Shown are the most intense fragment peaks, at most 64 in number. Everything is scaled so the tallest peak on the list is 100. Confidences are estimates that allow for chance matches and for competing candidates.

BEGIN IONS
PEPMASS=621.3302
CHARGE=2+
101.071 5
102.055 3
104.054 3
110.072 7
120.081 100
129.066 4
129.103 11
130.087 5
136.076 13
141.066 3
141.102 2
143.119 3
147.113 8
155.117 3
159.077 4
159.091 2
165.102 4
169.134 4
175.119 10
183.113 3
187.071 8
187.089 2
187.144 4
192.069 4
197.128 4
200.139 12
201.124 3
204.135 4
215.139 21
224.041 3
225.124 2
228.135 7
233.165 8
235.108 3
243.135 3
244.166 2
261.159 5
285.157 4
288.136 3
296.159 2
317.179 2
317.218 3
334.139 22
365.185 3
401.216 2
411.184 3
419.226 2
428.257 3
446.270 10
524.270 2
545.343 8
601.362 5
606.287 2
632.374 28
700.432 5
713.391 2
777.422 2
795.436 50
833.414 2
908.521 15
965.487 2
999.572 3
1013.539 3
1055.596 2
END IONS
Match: ADFLYSVGTLR (confident)
Elemental formula: C57H88N14O17
Theoretical neutral mass: 1240.6452 Da
Precursor mass error: +0.5 ppm
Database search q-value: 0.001
From protein: Elongation factor G (fusA, P80868)
Species: Bacillus subtilis
Cleavage: one end was not made by the enzyme
Fragment matches: {"120.081": "immonium F", "795.436": "y7", "632.374": "y6", "334.139": "b3", "215.139": "internal-TL", "908.521": "y8", "136.076": "immonium Y", "446.270": "y4", "175.119": "y1", "233.165": "internal-FL-CO", "545.343": "y5", "187.071": "b2", "261.159": "internal-FL", "197.128": "internal-TL-H2O", "187.144": "internal-TL-CO", "159.077": "a2", "428.257": "y4-H2O", "777.422": "y7-H2O", "1055.596": "y9"}

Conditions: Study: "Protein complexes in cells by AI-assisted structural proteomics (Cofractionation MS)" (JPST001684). The specimen is from Bacillus subtilis subsp. subtilis str. 168. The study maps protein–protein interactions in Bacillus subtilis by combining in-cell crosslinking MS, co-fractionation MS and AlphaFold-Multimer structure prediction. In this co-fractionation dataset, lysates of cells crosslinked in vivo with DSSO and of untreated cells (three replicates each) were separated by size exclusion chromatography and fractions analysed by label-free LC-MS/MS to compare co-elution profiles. Recorded for this sample: strain: 168. Peptides were produced with trypsin as the protease. These spectra were measured on Q Exactive.